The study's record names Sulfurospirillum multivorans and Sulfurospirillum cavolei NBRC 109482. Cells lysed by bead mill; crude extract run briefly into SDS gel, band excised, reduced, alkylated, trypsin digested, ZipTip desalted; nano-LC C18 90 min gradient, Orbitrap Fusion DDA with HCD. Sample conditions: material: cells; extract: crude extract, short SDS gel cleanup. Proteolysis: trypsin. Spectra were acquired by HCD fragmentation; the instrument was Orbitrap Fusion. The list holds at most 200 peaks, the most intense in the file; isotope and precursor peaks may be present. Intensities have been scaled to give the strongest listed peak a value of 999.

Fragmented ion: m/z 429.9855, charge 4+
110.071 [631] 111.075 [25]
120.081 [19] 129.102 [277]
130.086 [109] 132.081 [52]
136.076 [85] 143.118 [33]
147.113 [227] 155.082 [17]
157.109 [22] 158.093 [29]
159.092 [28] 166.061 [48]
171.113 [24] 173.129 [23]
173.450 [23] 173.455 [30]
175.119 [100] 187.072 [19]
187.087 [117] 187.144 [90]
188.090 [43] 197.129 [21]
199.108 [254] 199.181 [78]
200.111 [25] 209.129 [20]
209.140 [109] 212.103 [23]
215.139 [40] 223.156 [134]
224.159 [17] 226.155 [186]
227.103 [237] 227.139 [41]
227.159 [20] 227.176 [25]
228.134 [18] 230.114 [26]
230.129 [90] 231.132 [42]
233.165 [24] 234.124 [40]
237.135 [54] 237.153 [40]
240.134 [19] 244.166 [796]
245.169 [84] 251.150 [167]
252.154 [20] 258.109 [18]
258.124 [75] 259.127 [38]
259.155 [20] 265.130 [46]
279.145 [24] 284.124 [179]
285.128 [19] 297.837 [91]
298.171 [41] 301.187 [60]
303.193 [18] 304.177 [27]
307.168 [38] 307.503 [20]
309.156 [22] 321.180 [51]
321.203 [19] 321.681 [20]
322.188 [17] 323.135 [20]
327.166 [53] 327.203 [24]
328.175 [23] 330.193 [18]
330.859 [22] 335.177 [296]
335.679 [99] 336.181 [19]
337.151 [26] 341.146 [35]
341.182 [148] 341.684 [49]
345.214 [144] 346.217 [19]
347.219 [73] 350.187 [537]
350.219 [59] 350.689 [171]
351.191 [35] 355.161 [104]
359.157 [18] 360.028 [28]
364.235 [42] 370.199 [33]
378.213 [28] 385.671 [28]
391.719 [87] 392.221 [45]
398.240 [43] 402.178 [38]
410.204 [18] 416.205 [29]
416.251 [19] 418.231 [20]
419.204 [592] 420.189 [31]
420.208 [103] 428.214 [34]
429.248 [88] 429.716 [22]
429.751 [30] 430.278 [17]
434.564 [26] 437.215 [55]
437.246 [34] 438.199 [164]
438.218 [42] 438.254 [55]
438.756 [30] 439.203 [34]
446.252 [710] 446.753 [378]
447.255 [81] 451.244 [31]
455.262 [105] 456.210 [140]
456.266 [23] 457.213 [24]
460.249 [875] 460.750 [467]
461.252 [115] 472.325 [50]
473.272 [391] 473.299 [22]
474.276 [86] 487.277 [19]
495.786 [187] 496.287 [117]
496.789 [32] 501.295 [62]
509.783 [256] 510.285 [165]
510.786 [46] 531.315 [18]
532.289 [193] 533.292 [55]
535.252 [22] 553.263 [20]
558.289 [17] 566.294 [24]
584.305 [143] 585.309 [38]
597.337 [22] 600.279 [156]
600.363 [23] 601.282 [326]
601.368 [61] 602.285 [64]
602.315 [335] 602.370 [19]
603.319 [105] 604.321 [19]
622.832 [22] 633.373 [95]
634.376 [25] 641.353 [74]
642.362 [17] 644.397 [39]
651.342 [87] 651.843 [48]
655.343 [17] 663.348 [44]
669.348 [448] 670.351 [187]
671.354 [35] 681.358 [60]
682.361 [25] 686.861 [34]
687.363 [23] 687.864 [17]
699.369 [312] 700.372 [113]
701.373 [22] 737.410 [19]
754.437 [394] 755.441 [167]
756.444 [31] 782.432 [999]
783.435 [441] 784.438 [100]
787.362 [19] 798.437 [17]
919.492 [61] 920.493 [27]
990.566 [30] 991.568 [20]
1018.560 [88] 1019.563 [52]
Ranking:
1) RFDLHIHVPEGATPK (near certain)
Intensity explained: 73% | Backbone bonds with an ion: 13 of 14 | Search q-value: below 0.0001 | Organism: Sulfurospirillum multivorans | Precursor neutral mass: 1715.913 Da
Identified fragments: 147.113 (y1) | 244.166 (y2) | 345.214 (y3) | 416.251 (y4) | 473.272 (y5) | 602.315 (y6) | 699.369 (y7) | 350.187 (y7++) | 798.437 (y8) | 304.177 (b2) | 419.204 (b3) | 532.289 (b4) | 669.348 (b5) | 335.177 (b5++) | 782.432 (b6) | 391.719 (b6++) | 919.492 (b7) | 460.249 (b7++) | 307.168 (b7+++) | 1018.560 (b8) | 509.783 (b8++) | 622.832 (b10++) | 651.342 (b11++) | 434.564 (b11+++) | 686.861 (b12++) | 129.102 (y1-H2O) | 130.086 (y1-NH3) | 226.155 (y2-H2O) | 227.139 (y2-NH3) | 327.203 (y3-H2O) | 398.240 (y4-H2O) | 455.262 (y5-H2O) | 228.134 (y5-H2O++) | 584.305 (y6-H2O) | 681.358 (y7-H2O) | 341.182 (y7-H2O++) | 641.353 (y12-NH3++) | 402.178 (b3-NH3) | 451.244 (b7-H2O++) | 754.437 (a6) | 990.566 (a8) | 171.113 (internal TP-CO) | 187.072 (internal EG) | 197.129 (internal VP) | 199.108 (internal TP) | 209.140 (internal HV-CO) | 212.103 (internal GAT-H2O) | 223.156 (internal LH-CO) | 227.103 (internal PE) | 230.114 (internal GAT) | 237.135 (internal HV) | 251.150 (internal LH) | 258.109 (internal EGA) | 284.124 (internal PEG) | 327.166 (internal GATP) | 350.219 (internal IHV) | 355.161 (internal PEGA) | 359.157 (internal EGAT) | 364.235 (internal LHI) | 456.210 (internal PEGAT) | 487.277 (internal HIHV) | 501.295 (internal LHIH) | 553.263 (internal PEGATP) | 110.071 (imm H) | 120.081 (imm F) | 111.075 (imm H isotope) | 200.111 (internal TP isotope) | 224.159 (internal LH-CO isotope) | 227.159 (y2-H2O isotope) | 245.169 (y2 isotope) | 252.154 (internal LH isotope) | 285.128 (internal PEG isotope) | 307.503 (b7+++ isotope) | 335.679 (b5++ isotope) | 336.181 (b5++ 2nd isotope) | 341.684 (y7-H2O++ isotope) | 346.217 (y3 isotope) | 350.689 (y7++ isotope) | 351.191 (y7++ 2nd isotope) | 392.221 (b6++ isotope) | 420.208 (b3 isotope) | 456.266 (y5-H2O isotope) | 457.213 (internal PEGAT isotope) | 460.750 (b7++ isotope) | 461.252 (b7++ 2nd isotope) | 474.276 (y5 isotope) | 510.285 (b8++ isotope) | 510.786 (b8++ 2nd isotope) | 533.292 (b4 isotope) | 585.309 (y6-H2O isotope) | 603.319 (y6 isotope) | 604.321 (y6 2nd isotope) | 651.843 (b11++ isotope) | 670.351 (b5 isotope) | 671.354 (b5 2nd isotope) | 682.361 (y7-H2O isotope) | 687.363 (b12++ isotope) | 687.864 (b12++ 2nd isotope) | 700.372 (y7 isotope) | 701.373 (y7 2nd isotope) | 755.441 (a6 isotope) | 756.444 (a6 2nd isotope) | 783.435 (b6 isotope) | 784.438 (b6 2nd isotope) | 920.493 (b7 isotope) | 991.568 (a8 isotope) | 1019.563 (b8 isotope)